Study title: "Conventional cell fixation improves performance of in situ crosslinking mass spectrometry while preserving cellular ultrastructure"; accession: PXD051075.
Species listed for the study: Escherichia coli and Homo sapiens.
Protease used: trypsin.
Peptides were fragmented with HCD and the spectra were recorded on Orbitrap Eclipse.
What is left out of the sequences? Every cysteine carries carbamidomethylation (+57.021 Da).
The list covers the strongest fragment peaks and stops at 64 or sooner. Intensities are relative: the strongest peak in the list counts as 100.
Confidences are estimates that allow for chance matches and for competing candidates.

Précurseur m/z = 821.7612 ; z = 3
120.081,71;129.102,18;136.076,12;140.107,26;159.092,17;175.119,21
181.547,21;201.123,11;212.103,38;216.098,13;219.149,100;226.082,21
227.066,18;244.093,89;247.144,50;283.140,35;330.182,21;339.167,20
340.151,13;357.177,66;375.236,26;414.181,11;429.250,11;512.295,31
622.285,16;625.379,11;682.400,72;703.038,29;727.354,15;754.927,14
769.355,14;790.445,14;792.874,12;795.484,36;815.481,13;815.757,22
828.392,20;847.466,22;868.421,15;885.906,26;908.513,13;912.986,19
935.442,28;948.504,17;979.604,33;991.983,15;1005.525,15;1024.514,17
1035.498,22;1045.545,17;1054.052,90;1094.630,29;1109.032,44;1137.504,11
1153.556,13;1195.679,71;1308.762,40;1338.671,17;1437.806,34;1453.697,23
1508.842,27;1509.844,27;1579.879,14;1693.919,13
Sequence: QDLPNAMNAAEITDK[+56.0262]LGLHSLR
Est. probability: 90%
Modified residues: propionylation on K15
Chemical formula: C105H175N31O35S
Monoisotopic mass: 2462.2588 Da
Backbone bonds with an ion: 19 of 21
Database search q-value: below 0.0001
Stretches of unproven order: Q1-D2, S20-L21
Labelled peaks: y19++ at 1054.052, b2 at 244.093, y6 at 682.400, y10 at 1195.679, b3 at 357.177, y11 at 1308.762, internal PN at 212.103, y7 at 795.484, internal PNA at 283.140, y12 at 1437.806, y8 at 979.604, y4 at 512.295, y19+++ at 703.038, y9 at 1094.630, y13 isotope at 1509.844, y13 at 1508.842, y3 at 375.236, y15++ at 847.466, precursor-H2O+++ at 815.757, y1 at 175.119, b2-H2O at 226.082, b3-H2O at 339.167, y16++ at 912.986, b2-NH3 at 227.066, y19-NH3++ at 1045.545, y17++ at 948.504, b6-NH3 at 622.285, y18++ at 1005.525, y13++ at 754.927, y14 at 1579.879, y14++ at 790.445, b3-NH3 at 340.151, y15 at 1693.919, a2 at 216.098, b11-H2O at 1137.504, y5 at 625.379, internal SL at 201.123, internal PNAM at 414.181